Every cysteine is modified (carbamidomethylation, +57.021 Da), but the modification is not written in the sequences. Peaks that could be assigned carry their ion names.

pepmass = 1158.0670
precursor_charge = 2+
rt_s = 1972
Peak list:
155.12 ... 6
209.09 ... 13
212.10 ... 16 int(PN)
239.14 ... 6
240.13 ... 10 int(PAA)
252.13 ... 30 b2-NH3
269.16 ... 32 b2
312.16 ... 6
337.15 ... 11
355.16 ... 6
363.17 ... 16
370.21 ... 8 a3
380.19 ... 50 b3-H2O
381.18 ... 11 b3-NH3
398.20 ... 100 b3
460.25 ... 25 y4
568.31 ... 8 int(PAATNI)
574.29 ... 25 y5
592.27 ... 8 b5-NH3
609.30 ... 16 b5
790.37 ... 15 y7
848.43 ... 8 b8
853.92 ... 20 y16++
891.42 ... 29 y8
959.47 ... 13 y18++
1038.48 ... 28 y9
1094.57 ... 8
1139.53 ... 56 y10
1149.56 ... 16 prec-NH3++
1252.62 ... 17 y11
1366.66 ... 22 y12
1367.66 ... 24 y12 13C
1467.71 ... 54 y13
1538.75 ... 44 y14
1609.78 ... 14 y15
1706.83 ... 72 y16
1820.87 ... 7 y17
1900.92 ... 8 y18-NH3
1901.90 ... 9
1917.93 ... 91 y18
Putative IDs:
  [Delta:H(2)C(2)]-NKEPNPAATNITFTSENPSTR (probable)
Mods: an acetaldehyde adduct on the N-terminus; Calculated mass: 2314.1190 Da; Precursor mass error: +0.2 ppm; Share of listed intensity explained: 92%; Bonds covered: 15 of 20; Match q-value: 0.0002; Residues whose order the peaks leave open: N1-K2, S15-E16, P18-R21

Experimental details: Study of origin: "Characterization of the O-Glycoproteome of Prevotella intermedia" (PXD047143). The sample analysed here came from Prevotella intermedia ATCC 25611 = DSM 20706. The sample: strain: ATCC 25611. Proteins were cut into peptides with trypsin. For these measurements the instrument was Orbitrap Fusion Lumos.